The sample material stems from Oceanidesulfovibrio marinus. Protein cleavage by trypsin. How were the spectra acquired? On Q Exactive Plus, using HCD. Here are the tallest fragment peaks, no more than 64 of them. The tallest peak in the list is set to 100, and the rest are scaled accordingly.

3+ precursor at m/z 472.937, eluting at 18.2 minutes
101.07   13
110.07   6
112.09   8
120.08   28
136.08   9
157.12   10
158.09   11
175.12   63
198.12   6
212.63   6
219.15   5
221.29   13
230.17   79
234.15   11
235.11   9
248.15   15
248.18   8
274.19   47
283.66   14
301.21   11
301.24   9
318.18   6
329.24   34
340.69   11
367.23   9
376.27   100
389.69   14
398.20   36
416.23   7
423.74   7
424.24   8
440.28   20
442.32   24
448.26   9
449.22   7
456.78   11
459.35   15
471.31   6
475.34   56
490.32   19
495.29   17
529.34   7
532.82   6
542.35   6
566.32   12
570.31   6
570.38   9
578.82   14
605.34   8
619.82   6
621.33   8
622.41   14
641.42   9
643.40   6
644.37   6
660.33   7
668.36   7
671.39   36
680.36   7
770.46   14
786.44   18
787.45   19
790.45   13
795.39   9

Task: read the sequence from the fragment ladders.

In neutral form, the 3+ precursor at m/z 472.937 has a mass of 1415.789 Da.

y ladder, read from the C-terminal end, beginning with water plus a proton (19.018):
y1 376.27: +357.25 = K(+229.16)
y2 475.34: +99.07 = V
y3 622.41: +147.07 = F
Last y ion to whole peptide (MH+): 794.39 = a gap, left open

b series, read from the N-terminus, starting from a proton (1.007):
b1 367.23: +366.22 = H with the terminal +229.16
b2 424.24: +57.01 = G
b3 495.29: +71.05 = A
b4 566.32: +71.03 = A
b5 680.36: +114.04 = N
b6 795.39: +115.03 = D
Subtract the last b ion from the whole peptide (MH+, less water): 603.40 = a gap, left open

Answer: the peptide is [+229.1629]-HGAANDFVK[+229.1629], with calculated mass 1415.793 Da.

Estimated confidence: almost certain
Fragment ions: 110.07 Imm-H, 120.08 Imm-F, 212.63 b2++, 230.17 tag ion, 248.15 b3++, 283.66 b4++, 340.69 b5++, 367.23 b1, 376.27 y1, 389.69 b6-NH3++, 398.20 b6++, 424.24 b2, 475.34 y2, 495.29 b3, 566.32 b4, 622.41 y3, 680.36 b5, 795.39 b6